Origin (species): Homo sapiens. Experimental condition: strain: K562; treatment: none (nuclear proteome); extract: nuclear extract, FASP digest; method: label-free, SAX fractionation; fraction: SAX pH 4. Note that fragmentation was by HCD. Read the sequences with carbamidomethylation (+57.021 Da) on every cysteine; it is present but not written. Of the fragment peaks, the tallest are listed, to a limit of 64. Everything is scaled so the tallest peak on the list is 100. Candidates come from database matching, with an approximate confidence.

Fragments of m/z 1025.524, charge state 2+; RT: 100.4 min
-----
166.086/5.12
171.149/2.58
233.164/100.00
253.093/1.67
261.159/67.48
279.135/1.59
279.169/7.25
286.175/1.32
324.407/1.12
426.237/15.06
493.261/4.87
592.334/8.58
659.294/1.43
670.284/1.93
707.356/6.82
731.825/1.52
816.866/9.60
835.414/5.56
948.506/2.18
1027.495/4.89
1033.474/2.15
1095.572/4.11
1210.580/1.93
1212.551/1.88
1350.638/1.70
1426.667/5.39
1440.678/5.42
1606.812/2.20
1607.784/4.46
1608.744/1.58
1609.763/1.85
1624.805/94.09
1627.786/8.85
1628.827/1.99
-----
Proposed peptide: (ac)-NIRVVSEDFLQDVSASTK, 0.99
Monoisotopic mass: 2049.0378 Da
Explained intensity: 38%
Backbone bonds with an ion: 8 of 17
Taxon: Homo sapiens
Measured neutral mass: 2049.033 Da
Assignments: y15 = 1624.81 | b14-NH3 = 1627.79 | y6 = 592.33 | y7 = 707.36 | y8 = 835.41 | y13 = 1426.67 | y5 = 493.26 | y15-NH3 = 1607.78 | y10 = 1095.57 | y9 = 948.51 | int(VVS) = 286.18